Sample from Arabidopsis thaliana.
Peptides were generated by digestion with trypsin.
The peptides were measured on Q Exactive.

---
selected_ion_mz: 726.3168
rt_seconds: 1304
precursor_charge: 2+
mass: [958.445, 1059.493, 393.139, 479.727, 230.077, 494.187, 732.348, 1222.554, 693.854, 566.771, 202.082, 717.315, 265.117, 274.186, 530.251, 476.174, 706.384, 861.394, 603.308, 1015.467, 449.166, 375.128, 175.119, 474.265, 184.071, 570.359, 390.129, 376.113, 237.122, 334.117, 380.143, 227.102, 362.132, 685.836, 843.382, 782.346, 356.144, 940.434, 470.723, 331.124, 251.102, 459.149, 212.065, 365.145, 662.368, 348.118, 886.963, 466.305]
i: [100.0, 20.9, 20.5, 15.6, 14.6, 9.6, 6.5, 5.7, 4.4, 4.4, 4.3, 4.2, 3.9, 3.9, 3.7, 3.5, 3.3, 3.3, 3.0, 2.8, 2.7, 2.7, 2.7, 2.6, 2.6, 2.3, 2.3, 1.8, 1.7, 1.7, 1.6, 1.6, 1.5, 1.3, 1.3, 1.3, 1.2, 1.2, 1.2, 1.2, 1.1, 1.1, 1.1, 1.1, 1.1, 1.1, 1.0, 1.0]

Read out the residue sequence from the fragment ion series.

The 2+ precursor at m/z 726.3168 corresponds to a neutral mass of 1450.619 Da.

In the y series, reading runs from the C-terminus and begins at water plus a proton (19.018):
y1 175.119: +156.101 = R
y2 274.186: +99.067 = V
y4 474.265: +200.079 = a gap, perhaps A + E, or C + P
y5 603.308: +129.043 = E
y6 732.348: +129.040 = E
y7 861.394: +129.046 = E
y8 958.445: +97.051 = P
y9 1059.493: +101.048 = T
y10 1222.554: +163.061 = Y
Interval from the last y ion to the full peptide (MH+): 229.07 = a gap, perhaps D + N

b series, read from the N-terminus, starting from a proton (1.007):
b2 230.077: +229.070 = a gap, perhaps D + N
b3 393.139: +163.062 = Y
b4 494.187: +101.048 = T

These steps get as far as [229.070 Da]YTPEEE[200.079 Da]VR, leaving the gaps open.

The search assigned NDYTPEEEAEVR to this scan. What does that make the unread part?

The gap of 229.070 is ND, calculated 229.070.
The gap of 200.079 is AE, calculated 200.080.
Peptide mass: 1450.621 Da (calculated).

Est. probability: 0.99
Fragment assignments:
| m/z | ion |
|---|---|
| 175.119 | y1 |
| 202.082 | a2 |
| 212.065 | b2-18 |
| 227.102 | internal-PE |
| 230.077 | b2 |
| 237.122 | internal-YT-28 |
| 265.117 | internal-YT |
| 274.186 | y2 |
| 356.144 | internal-PEE |
| 362.132 | internal-DYT-18 |
| 365.145 | a3 |
| 375.128 | b3-18 |
| 376.113 | b3-17 |
| 380.143 | internal-DYT |
| 393.139 | b3 |
| 470.723 | y8-18^2 |
| 474.265 | y4 |
| 476.174 | b4-18 |
| 479.727 | y8^2 |
| 494.187 | b4 |
| 530.251 | y9^2 |
| 603.308 | y5 |
| 717.315 | precursor-18^2 |
| 732.348 | y6 |
| 843.382 | y7-18 |
| 861.394 | y7 |
| 940.434 | y8-18 |
| 958.445 | y8 |
| 1059.493 | y9 |
| 1222.554 | y10 |